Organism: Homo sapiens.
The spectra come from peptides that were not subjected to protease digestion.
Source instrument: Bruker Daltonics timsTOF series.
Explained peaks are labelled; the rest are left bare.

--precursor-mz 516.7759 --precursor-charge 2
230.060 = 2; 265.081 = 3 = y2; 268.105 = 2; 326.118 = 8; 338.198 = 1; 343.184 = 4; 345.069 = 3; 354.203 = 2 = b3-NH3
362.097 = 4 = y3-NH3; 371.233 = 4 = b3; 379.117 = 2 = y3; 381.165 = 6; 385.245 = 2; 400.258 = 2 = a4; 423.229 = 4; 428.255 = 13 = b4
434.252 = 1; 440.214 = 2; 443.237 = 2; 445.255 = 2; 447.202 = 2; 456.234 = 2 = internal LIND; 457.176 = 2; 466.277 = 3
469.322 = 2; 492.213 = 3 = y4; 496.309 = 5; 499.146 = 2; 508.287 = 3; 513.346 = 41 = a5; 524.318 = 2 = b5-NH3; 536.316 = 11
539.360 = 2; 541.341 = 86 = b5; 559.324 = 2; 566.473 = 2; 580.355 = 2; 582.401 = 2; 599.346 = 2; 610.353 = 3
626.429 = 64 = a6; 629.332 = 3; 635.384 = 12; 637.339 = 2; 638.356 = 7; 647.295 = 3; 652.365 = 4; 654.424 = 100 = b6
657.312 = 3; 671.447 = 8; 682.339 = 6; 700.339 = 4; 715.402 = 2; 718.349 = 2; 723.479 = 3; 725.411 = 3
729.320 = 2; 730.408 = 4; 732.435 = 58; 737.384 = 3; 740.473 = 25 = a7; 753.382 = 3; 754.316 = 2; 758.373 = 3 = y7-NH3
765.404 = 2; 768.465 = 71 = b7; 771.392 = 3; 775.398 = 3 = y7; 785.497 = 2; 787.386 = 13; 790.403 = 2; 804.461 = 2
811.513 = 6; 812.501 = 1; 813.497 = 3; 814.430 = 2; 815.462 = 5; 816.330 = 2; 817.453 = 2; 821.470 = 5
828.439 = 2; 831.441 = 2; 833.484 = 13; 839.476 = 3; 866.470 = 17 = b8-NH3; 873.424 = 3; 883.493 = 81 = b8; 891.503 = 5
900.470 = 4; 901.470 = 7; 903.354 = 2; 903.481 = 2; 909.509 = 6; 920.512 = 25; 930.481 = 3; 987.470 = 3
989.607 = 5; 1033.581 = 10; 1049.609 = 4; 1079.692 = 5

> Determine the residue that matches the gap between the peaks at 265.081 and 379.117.
Taking the difference yields 114.036, in agreement with asparagine (N), residue mass 114.043.

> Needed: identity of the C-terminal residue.
M (methionine).

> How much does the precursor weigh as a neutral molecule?
Neutral mass = 2 × (m/z − 1.00728) = 1031.537 Da.

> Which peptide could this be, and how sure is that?
TRIGLINDM
Certainty: 99%
Runners-up: none found